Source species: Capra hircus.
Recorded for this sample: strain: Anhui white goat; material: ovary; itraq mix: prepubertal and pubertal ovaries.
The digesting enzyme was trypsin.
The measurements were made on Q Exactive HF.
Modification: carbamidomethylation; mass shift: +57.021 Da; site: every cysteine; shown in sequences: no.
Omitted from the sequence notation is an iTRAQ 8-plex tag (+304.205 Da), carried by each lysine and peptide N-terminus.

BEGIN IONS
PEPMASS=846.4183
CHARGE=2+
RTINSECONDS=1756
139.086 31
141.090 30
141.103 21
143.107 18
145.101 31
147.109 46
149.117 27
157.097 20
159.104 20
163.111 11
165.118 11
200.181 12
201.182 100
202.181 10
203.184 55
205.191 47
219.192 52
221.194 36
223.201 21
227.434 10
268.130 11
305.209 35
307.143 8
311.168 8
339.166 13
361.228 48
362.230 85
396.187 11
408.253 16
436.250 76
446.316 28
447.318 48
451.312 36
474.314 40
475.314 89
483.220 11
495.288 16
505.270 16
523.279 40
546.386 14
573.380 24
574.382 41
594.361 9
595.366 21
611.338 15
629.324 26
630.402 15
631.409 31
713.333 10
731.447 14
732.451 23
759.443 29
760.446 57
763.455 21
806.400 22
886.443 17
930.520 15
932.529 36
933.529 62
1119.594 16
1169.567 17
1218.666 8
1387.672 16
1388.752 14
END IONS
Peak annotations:
451.312	y1 +K
611.338	y2 +C
886.443	y5 +GSM
1169.567	y8 +PAD
436.250	b1 +M
523.279	b2 +S
806.400	b5 +PAD
505.270	b2-H2O
408.253	a1
495.288	a2
305.209	whole tag
Suggested sequence: MSPADGSMCK
Match confidence: 0.90
Mods: only the fixed ones
Monoisotopic mass: 1690.8302 Da
Bonds covered: 5 of 9
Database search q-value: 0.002
Precursor neutral mass: 1690.822 Da
Order not shown by the fragments: P3-D5, G6-M8